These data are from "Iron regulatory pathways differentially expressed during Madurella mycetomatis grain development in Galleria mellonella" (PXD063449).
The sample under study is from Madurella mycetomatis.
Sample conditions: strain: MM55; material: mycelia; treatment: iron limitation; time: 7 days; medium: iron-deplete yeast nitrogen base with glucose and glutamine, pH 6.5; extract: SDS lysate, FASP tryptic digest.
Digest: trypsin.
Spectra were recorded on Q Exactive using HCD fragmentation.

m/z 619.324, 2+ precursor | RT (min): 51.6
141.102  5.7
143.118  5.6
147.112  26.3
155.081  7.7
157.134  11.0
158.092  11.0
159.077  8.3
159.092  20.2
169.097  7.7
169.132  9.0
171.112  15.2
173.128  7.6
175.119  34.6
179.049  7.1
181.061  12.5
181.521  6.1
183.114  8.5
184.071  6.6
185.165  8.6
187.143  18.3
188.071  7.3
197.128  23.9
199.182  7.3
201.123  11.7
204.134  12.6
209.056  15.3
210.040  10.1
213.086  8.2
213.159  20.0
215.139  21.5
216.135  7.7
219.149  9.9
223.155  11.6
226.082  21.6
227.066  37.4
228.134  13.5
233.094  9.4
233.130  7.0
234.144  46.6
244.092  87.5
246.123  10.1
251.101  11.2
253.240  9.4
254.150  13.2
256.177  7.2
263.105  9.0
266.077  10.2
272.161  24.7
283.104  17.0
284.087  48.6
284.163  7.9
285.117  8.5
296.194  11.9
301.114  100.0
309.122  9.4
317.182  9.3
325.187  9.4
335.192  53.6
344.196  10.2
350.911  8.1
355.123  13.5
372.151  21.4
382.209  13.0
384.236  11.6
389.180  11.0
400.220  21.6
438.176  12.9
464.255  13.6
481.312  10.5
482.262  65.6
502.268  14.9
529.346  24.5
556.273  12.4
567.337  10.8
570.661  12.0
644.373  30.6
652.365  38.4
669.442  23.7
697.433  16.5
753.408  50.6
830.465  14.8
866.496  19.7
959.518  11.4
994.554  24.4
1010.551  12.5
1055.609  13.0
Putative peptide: DQGAITGIFTSK (0.99)
Modified residues: none | Molecular formula: C54H88N14O19 | Calculated mass: 1236.6350 Da | Bond coverage: 9 of 11 | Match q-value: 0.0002 | From protein: Meiotically up-regulated gene 70 protein (MMYC01_205395, A0A175W073) | Protein positions: 287-298 | Organism: Madurella mycetomatis | Neutral mass: 1236.633 Da | Residues the ladder does not order: D1-Q2, G7-I8
Labelled peaks: 147.112: y1, 234.144: y2, 335.192: y3, 482.262: y4, 652.365: y6, 753.408: y7, 866.496: y8, 994.554: y10, 244.092: b2, 301.114: b3, 372.151: b4, 216.135: y2-H2O, 317.182: y3-H2O, 226.082: b2-H2O, 227.066: b2-NH3, 283.104: b3-H2O, 284.087: b3-NH3, 355.123: b4-NH3, 143.118: internal GI-CO, 159.077: internal TG, 171.112: internal GI, 187.143: internal IT-CO, 197.128: internal IT-H2O, 215.139: internal IT, 254.150: internal ITG-H2O, 272.161: internal ITG